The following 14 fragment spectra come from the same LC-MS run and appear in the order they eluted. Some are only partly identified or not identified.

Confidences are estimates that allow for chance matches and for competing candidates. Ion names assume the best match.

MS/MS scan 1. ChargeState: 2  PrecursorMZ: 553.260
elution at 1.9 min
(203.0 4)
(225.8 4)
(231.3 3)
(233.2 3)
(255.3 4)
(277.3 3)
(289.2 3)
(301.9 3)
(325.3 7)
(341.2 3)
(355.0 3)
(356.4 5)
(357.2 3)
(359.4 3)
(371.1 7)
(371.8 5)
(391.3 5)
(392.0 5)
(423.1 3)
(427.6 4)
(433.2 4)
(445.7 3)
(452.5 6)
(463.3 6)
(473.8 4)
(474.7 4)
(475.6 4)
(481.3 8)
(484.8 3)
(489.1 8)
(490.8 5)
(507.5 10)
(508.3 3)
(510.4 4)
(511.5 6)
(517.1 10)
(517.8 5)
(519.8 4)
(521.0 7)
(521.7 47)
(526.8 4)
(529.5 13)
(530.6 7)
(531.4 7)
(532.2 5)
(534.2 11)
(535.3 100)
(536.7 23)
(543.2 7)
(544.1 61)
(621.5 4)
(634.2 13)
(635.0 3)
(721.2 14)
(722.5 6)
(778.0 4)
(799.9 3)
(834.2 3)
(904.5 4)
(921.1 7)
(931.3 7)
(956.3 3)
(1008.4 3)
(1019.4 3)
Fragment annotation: -
Top candidate: not identified

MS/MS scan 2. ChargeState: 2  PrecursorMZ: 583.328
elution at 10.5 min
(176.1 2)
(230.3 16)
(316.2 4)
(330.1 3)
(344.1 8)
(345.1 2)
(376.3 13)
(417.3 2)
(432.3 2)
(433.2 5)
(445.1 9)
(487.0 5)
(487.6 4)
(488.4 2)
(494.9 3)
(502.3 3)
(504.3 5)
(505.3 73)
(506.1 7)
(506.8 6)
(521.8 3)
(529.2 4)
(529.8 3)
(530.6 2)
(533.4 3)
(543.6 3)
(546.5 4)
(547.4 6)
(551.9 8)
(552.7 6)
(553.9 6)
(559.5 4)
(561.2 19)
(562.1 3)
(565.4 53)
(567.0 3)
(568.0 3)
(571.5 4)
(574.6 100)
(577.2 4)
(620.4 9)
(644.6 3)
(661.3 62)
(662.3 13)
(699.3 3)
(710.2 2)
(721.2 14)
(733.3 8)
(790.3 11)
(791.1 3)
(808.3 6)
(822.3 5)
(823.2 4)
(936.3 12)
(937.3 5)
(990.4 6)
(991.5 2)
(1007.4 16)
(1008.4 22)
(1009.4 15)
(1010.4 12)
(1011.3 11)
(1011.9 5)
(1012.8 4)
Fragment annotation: -
Top candidate: no confident match

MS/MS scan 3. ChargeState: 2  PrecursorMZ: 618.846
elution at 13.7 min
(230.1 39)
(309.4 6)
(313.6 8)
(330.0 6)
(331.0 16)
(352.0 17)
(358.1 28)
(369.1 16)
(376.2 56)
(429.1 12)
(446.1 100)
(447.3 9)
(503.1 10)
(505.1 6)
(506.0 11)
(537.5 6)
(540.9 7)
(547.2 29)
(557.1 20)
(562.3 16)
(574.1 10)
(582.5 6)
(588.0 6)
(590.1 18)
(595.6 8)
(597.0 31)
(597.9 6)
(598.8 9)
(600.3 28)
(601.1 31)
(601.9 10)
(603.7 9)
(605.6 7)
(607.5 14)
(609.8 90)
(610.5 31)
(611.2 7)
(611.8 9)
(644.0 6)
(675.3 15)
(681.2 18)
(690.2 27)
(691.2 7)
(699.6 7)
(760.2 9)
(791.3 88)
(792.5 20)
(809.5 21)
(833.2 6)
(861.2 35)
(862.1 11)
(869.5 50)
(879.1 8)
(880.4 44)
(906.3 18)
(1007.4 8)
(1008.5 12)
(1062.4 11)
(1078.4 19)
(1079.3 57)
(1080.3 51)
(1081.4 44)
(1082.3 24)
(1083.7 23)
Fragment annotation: 376.2 [y1 +K[+229.1629]], 505.1 [y2 +E], 562.3 [y3 +G], 690.2 [y5 +AG], 791.3 [y6 +T], 906.3 [y7 +D], 331.0 [b1 +[+229.1629]-T], 446.1 [b2 +D], 547.2 [b3 +T], 675.3 [b5 +AG], 861.2 [b7 +GE], 358.1 [y1-H2O], 609.8 [prec-H2O^2+], 447.3 [b2 13C], 691.2 [y5 13C], 792.5 [y6 13C], 862.1 [b7 13C]
Top candidate: [+229.1629]-TDTAGGEK[+229.1629] (prob. 70%)

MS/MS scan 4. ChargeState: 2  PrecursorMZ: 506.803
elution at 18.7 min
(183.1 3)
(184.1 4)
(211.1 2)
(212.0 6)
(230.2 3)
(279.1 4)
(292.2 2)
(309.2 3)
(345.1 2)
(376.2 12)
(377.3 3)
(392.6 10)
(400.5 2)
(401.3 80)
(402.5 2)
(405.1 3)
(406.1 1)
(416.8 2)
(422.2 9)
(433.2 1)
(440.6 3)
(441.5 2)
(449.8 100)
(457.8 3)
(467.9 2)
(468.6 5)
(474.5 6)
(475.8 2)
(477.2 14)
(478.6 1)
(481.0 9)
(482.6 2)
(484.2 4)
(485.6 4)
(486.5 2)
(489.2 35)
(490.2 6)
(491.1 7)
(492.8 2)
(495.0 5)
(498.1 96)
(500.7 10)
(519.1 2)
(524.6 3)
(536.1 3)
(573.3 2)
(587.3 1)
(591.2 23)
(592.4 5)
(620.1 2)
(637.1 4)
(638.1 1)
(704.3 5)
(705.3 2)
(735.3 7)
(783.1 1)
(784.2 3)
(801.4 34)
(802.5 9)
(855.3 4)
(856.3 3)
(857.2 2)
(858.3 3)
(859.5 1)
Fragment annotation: -
Top candidate: not identified

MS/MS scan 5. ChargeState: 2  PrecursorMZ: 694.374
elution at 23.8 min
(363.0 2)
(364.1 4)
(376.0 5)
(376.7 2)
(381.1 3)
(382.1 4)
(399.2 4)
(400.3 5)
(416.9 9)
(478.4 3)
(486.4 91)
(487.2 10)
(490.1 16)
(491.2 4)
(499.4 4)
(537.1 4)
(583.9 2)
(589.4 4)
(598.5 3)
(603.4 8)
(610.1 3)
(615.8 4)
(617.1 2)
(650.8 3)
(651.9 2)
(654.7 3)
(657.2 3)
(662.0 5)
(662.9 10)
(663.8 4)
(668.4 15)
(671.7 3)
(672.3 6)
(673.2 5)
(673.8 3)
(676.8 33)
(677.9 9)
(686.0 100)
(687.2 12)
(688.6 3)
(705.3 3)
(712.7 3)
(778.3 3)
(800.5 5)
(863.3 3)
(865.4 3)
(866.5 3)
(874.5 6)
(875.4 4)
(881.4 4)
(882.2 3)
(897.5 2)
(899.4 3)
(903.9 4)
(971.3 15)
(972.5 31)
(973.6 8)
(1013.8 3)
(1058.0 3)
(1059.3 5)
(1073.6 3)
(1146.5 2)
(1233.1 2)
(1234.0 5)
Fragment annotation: 376.0 [y1 +K[+229.1629]], 1059.3 [y7], 662.9 [b4], 686.0 [prec-NH3^2+], 663.8 [b4 13C]
Top candidate: [+229.1629]-VC[+57.0215]SSHPDK[+229.1629] (prob. 55%)

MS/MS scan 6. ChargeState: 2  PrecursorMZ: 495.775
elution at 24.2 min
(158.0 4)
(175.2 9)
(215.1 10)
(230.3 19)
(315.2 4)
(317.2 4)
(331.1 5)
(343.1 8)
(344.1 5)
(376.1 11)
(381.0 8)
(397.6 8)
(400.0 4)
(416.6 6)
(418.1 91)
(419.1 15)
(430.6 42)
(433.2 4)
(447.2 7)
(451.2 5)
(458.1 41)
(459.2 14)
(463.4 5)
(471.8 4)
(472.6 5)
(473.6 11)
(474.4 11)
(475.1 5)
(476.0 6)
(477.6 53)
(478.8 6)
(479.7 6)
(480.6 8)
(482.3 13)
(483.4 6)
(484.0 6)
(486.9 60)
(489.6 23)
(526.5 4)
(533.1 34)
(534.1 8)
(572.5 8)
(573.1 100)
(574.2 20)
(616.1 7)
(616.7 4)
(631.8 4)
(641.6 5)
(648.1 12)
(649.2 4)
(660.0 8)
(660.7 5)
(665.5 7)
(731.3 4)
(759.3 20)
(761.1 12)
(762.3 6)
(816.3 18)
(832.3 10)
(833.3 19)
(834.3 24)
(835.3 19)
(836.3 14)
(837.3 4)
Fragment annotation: 331.1 [y3 +VGR], 418.1 [y4 +S], 533.1 [y5 +D], 648.1 [y6 +D], 343.1 [b1 +[+229.1629]-I], 458.1 [b2 +D], 573.1 [b3 +D], 759.3 [b5 +SV], 816.3 [b6 +G], 158.0 [y1-NH3], 731.3 [a5], 486.9 [prec-H2O^2+], 419.1 [y4 13C], 459.2 [b2 13C], 534.1 [y5 13C], 574.2 [b3 13C], 649.2 [y6 13C]
Top candidate: [+229.1629]-IDDSVGR (prob. 85%)
Bonds covered: 6 of 6

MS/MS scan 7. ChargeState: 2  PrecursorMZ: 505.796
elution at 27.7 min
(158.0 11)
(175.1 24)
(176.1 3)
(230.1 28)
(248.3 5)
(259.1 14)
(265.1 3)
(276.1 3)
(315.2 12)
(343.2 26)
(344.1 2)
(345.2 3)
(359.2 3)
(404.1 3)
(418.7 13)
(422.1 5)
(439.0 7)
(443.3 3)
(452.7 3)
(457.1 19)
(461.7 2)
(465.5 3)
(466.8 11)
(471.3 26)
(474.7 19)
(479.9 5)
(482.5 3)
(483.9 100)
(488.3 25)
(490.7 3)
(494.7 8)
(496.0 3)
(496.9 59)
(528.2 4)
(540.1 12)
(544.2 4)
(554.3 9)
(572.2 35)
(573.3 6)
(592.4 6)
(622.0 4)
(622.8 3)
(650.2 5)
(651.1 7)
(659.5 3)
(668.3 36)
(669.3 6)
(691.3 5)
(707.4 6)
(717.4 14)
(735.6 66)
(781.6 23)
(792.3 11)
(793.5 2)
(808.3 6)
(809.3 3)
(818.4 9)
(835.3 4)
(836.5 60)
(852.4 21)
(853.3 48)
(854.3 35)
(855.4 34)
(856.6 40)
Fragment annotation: -
Top candidate: unassigned

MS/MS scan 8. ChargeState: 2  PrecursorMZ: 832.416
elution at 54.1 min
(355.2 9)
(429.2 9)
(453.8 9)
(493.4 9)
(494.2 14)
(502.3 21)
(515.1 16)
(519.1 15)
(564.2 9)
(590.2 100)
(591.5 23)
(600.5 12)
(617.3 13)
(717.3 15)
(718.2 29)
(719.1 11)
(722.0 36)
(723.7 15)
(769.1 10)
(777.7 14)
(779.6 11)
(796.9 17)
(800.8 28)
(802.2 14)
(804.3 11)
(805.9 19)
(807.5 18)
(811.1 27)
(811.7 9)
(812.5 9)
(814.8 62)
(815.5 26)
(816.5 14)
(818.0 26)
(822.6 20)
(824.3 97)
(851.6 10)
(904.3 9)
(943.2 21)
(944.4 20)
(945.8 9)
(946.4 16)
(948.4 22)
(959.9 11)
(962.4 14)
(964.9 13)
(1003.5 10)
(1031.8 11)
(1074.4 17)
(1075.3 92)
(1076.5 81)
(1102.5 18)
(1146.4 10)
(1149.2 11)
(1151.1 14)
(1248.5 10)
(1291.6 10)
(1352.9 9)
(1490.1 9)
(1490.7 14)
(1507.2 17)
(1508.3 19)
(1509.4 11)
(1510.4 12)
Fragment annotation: -
Top candidate: unidentified

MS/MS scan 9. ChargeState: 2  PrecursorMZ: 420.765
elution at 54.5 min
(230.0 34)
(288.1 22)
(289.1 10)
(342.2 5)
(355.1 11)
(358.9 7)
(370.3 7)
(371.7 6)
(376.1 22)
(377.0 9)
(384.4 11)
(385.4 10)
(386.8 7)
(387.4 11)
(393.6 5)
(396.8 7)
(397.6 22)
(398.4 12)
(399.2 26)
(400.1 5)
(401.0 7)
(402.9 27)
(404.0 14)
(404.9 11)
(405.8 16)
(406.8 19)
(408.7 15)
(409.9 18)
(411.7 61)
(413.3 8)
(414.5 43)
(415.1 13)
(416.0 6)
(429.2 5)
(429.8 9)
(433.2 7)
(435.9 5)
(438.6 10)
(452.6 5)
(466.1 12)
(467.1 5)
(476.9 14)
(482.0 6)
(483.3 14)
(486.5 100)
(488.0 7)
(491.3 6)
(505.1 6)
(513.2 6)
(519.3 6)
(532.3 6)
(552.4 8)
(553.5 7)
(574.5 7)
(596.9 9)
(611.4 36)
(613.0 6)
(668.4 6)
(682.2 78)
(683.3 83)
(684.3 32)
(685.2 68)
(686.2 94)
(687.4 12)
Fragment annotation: -
Top candidate: unassigned

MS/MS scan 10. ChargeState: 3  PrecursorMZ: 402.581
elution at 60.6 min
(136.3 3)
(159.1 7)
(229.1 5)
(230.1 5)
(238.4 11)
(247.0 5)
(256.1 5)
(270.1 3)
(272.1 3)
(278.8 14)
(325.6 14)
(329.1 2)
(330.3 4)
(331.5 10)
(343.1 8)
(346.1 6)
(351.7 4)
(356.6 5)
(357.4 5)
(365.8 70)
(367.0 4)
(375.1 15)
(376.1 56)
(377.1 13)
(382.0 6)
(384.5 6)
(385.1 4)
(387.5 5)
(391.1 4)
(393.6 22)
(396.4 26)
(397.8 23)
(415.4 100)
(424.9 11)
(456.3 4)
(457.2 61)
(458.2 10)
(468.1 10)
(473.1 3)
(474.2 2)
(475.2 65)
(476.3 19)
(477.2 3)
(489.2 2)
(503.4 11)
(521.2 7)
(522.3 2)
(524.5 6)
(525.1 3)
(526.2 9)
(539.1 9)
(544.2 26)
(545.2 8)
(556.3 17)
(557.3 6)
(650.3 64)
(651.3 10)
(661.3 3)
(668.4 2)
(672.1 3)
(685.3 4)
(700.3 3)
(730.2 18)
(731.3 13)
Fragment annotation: -
Top candidate: unknown

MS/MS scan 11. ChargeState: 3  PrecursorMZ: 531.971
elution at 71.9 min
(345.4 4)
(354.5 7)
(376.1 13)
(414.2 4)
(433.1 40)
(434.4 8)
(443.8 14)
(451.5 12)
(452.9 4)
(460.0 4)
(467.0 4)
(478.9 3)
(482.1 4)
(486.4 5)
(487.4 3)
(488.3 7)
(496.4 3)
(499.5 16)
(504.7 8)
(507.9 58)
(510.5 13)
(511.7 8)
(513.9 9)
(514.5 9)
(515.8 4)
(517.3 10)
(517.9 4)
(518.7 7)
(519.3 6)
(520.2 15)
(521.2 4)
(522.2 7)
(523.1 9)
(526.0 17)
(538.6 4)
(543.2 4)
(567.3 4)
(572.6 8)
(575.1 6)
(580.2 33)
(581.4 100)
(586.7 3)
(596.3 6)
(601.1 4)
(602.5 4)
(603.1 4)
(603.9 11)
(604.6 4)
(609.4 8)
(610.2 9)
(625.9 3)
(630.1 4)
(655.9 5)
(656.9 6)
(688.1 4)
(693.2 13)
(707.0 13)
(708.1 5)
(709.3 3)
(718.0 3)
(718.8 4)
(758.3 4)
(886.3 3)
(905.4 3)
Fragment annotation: -
Top candidate: unknown

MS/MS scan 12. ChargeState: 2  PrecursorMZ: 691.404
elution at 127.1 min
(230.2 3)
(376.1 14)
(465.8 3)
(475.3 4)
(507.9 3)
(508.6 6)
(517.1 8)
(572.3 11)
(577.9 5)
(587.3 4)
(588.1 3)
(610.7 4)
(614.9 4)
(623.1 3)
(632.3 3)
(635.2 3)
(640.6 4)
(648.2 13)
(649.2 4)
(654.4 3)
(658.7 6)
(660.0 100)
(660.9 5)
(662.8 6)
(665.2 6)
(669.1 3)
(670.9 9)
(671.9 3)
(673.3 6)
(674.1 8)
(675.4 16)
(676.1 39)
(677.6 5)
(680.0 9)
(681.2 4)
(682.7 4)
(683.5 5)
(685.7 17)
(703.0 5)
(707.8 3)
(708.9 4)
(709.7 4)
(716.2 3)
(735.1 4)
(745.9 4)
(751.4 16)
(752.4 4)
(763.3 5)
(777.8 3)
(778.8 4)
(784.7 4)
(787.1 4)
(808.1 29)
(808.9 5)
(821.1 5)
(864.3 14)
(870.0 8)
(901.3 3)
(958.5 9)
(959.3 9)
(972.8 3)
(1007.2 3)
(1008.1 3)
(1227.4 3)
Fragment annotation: -
Top candidate: no reliable match

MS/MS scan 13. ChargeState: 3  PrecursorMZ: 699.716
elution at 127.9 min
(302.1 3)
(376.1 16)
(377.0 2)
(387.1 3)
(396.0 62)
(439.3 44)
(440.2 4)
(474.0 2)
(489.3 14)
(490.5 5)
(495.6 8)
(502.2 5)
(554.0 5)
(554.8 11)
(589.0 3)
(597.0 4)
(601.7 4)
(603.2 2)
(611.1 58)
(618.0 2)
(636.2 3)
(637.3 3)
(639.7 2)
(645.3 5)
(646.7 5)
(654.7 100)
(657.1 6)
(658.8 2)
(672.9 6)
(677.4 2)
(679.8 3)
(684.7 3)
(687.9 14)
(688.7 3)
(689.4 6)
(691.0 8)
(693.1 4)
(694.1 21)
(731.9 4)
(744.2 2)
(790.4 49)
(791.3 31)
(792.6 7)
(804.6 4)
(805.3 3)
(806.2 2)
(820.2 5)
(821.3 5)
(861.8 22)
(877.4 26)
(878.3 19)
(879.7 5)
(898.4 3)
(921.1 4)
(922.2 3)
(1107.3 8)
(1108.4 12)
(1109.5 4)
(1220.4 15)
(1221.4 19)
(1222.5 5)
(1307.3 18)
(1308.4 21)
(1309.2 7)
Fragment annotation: 376.1 [y1 +K[+229.1629]], 877.4 [y6], 439.3 [y6^2+], 495.6 [y7^2+ +L], 474.0 [b2 +[+229.1629]-ML], 603.2 [b3 +E], 1107.3 [b7], 1220.4 [b8 +L], 611.1 [b8^2+], 861.8 [b13^2+], 377.0 [y1 13C]
Top candidate: [+229.1629]-MLEIYNNLAC[+57.0215]VGNK[+229.1629] (prob. 85%)
Bonds covered: 5 of 13

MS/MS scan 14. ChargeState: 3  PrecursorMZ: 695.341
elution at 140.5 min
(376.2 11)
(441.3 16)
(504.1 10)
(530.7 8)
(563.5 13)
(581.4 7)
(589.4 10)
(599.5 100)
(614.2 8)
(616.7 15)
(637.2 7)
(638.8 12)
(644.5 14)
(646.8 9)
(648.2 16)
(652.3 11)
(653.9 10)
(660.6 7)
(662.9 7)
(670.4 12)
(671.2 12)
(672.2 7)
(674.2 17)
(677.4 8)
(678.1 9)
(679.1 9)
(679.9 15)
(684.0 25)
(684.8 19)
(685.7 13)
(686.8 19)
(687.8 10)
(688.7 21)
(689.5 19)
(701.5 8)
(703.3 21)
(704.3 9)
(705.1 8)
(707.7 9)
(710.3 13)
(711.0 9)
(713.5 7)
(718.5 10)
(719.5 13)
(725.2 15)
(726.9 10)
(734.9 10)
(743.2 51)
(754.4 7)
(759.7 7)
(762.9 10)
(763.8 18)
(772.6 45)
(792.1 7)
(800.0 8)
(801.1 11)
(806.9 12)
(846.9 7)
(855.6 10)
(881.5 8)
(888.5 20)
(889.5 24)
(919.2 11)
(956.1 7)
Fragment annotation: -
Top candidate: unassigned

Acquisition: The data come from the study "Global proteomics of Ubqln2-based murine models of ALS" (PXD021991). Species listed for the study: Homo sapiens and Mus musculus. The study asks how loss or mutation of the proteasome shuttle UBQLN2, linked to familial ALS/FTD, changes the proteome of mouse neural tissue. This dataset is one TMT10-plex of hippocampus from Ubqln2 knockout and wild-type littermate male mice. It was split into 12 high-pH reversed-phase fractions, each analysed by SPS-MS3. Urea lysis, reduction/alkylation, methanol-chloroform precipitation, LysC/trypsin digestion, TMT10-plex labelling, basic-pH reversed-phase fractionation (12 fractions), nanoLC C18 with SPS-MS3 on an Orbitrap Fusion. Sample conditions: material: hippocampus; tmt channels: Ubqln2 knockout and wild type littermates mixed; method: TMT10-plex SPS-MS3, Orbitrap Fusion; fraction: 8. Digestion protease: trypsin. Fragmentation technique: CID. MS2 resolution: low (0.5 m/z tolerance).